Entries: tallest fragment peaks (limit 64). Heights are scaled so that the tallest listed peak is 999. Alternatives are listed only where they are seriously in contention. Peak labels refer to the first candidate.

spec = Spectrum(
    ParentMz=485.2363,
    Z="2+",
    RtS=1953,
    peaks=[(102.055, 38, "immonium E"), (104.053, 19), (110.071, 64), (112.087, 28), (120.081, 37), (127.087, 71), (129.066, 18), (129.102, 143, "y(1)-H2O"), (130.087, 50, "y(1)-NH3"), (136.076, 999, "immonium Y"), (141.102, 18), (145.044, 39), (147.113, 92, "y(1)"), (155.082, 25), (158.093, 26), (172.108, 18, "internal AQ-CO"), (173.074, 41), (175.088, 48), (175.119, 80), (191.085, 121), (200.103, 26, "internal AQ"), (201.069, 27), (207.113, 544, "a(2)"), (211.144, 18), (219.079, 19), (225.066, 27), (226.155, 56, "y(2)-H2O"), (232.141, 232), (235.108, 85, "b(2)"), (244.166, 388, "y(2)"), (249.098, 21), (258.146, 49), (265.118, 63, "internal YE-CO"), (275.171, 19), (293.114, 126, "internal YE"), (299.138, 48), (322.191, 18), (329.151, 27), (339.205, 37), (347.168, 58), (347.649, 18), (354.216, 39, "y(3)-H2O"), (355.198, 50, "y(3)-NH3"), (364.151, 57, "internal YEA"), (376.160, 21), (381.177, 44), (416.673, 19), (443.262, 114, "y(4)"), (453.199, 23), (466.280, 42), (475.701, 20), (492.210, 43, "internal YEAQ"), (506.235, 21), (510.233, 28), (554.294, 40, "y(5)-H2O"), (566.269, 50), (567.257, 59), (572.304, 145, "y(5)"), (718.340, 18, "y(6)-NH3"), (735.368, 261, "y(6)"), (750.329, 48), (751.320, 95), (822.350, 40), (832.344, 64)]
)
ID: AYYEAQPK
Est. probability: 99%
Mods: none | Monoisotopic mass: 968.4603 Da | Intensity explained: 65% | From protein: Double-strand break repair protein (MRE11, Q9GZJ8) | Measured neutral mass: 968.458 Da | Residues whose order the peaks leave open: A1-Y2, A5-Q6

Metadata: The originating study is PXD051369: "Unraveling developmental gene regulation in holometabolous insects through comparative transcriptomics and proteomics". The analysed material came from Bombyx mori. Sample details: material: whole animal; time: egg, freshly laid (white); stage: egg. The digesting enzyme was trypsin. Instrument: Orbitrap Exploris 480; fragmentation: HCD.